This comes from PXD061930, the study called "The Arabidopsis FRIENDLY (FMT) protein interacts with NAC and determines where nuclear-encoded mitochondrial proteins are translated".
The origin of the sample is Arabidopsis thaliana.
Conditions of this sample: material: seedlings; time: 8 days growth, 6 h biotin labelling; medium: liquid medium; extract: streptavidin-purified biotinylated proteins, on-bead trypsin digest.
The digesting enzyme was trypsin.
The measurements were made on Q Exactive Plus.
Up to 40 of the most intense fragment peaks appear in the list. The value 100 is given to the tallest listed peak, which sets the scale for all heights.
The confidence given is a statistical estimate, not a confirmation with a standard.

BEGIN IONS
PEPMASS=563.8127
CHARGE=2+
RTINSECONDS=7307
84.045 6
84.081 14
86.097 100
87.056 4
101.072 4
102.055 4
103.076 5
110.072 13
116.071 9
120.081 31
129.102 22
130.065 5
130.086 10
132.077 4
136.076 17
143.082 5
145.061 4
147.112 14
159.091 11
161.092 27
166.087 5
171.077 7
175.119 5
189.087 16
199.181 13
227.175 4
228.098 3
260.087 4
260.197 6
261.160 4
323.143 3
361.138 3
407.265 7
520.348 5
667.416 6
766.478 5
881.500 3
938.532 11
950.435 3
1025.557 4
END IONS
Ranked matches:
1. TSGDVFLFIK [confident]
PTMs: none
Theoretical neutral mass: 1125.6070 Da
Fragment matches: [(86.097, "Imm-L/I"), (120.081, "Imm-F"), (161.092, "a(2)"), (129.102, "y(1)-H2O"), (189.087, "b(2)"), (84.081, "Imm-K-NH3"), (147.112, "y(1)"), (938.532, "y(8)"), (130.086, "y(1)-NH3"), (171.077, "b(2)-H2O"), (407.265, "y(3)"), (667.416, "y(5)"), (260.197, "y(2)"), (766.478, "y(6)"), (520.348, "y(4)"), (1025.557, "y(9)"), (145.061, "SG internal"), (261.160, "FL internal"), (260.087, "SGD internal"), (228.098, "b(3)-H2O"), (361.138, "b(4)")]